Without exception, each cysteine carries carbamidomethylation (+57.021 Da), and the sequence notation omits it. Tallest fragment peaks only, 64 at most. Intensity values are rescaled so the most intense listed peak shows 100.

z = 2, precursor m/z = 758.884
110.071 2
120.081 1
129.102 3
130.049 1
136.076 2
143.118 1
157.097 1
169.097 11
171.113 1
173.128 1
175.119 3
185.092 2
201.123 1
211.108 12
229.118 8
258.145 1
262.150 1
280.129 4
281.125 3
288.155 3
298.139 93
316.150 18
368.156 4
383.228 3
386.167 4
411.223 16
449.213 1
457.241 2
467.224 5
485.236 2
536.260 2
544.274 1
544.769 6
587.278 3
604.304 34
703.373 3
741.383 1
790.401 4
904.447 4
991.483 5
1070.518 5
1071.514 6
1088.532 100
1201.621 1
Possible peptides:
1. (ac)-SVSIPSNSVPSSASR: 99%
Modifications: acetylation on the N-terminus
Molecular formula: C62H105N19O25
Monoisotopic mass: 1515.7529 Da
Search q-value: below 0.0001
Neutral mass: 1515.753 Da
Order not fixed by the main ion series: P10-A13
Fragment ions: y11 = 1088.532 | b3-H2O = 298.139 | y6 = 604.304 | b3 = 316.150 | b4-H2O = 411.223 | b2-H2O = 211.108 | b2 = 229.118 | y11 2+ = 544.769 | y11-NH3 = 1071.514 | y11-H2O = 1070.518 | y10 = 991.483 | int. PSNS = 386.167 | y8 = 790.401 | y9 = 904.447 | y7 = 703.373 | y6-NH3 = 587.278 | y1 = 175.119 | a3 = 288.155 | int. PSNSV = 485.236 | int. PS = 185.092 | y11-NH3 2+ = 536.260 | y2 = 262.150 | b1 = 130.049 | a2 = 201.123 | y12 = 1201.621 | int. PS-CO = 157.097

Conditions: Sample from Mus musculus. The sample: genotype: wild type; material: kidney; extract: integral membrane fraction (carbonate-extracted); time: adult. Peptides were produced with trypsin as the protease.